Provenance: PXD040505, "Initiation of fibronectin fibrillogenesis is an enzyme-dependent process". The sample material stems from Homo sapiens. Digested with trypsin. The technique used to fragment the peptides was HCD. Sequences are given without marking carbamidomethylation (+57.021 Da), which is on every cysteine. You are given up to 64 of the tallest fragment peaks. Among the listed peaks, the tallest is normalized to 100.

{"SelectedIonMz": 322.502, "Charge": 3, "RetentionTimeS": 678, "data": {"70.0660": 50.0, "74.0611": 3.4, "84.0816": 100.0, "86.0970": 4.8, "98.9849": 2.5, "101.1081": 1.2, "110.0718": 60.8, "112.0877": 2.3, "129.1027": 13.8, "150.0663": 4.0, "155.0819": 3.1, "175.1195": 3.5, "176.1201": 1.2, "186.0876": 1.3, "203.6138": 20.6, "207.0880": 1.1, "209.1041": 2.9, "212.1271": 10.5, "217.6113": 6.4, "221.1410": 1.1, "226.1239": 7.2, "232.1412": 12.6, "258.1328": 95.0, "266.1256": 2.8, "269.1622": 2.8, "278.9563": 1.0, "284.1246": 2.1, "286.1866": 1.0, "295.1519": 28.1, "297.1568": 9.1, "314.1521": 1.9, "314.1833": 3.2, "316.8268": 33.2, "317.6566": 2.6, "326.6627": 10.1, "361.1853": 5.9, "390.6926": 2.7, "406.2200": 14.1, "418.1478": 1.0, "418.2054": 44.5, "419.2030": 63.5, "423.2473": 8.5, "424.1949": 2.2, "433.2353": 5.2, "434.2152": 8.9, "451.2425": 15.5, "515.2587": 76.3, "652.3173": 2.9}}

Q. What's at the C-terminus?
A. Arginine (R)

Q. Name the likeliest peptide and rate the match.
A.
1) KGGAHPGEGR (99%)

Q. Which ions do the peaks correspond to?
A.
* 84.08 = imm(K-NH3)
* 258.13 = y5^2
* 515.26 = y5
* 419.20 = y9^2
* 110.07 = imm(H)
* 70.07 = imm(P)
* 418.21 = y4
* 316.83 = parent-NH3^3
* 451.24 = b5
* 232.14 = y2
* 326.66 = y6^2
* 297.16 = b4-NH3
* 434.22 = b5-NH3
* 423.25 = a5
* 226.12 = b5^2
* 217.61 = b5-NH3^2
* 361.19 = y3
* 433.24 = b5-H2O
* 175.12 = y1
* 314.18 = b4
* 155.08 = int PG
* 209.10 = int AH
* 652.32 = y6
* 266.13 = int GAH
* 390.69 = y8^2
* 317.66 = y6-H2O^2
* 112.09 = imm(R-NH3)
* 284.12 = int PGE
* 186.09 = int GGA
* 101.11 = a1
* 286.19 = a4

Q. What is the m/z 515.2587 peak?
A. m/z: 515.2587 | Ion: y5 | Description: the last 5 residues (PGEGR), charge 1+